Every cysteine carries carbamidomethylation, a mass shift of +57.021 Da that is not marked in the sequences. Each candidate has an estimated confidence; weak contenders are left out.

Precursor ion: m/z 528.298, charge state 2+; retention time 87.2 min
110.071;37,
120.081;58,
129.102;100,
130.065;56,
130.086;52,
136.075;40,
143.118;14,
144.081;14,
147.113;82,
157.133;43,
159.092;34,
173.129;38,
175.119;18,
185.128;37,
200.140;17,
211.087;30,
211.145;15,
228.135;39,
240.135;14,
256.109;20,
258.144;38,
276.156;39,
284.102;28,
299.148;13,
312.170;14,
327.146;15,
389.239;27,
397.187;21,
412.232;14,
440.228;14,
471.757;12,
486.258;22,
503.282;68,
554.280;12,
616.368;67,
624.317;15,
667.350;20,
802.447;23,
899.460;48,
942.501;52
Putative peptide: LAS[Dehydrated]WLNLEK
ID confidence: fairly confident
Competing matches: nothing close
Molecular formula: C50H78N12O13 | Calculated mass: 1054.5811 Da | Share of listed intensity explained: 63% | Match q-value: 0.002 | From protein: 30S ribosomal protein S1 (rpsA, Q1LQG8) | Location: 97-105 | Residues the ladder does not order: none
Annotation: 129.102 -> y1-H2O | 130.086 -> y1-NH3 | 147.113 -> y1 | 157.133 -> a2 | 159.092 -> imm. W | 185.128 -> b2 | 200.140 -> int(LN-CO) | 228.135 -> int(LN) | 256.109 -> int(S[Dehydrated]W) | 258.144 -> y2-H2O | 276.156 -> y2 | 327.146 -> int(AS[Dehydrated]W) | 389.239 -> y3 | 412.232 -> a4 | 440.228 -> b4 | 471.757 -> y8++ | 486.258 -> y4-NH3 | 503.282 -> y4 | 616.368 -> y5 | 667.350 -> b6 | 802.447 -> y6 | 942.501 -> y8

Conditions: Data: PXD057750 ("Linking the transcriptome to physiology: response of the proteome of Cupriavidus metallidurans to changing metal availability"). Source organism: Cupriavidus metallidurans CH34. The sample was digested using trypsin. Spectra were recorded on Orbitrap Exploris 480 using HCD fragmentation.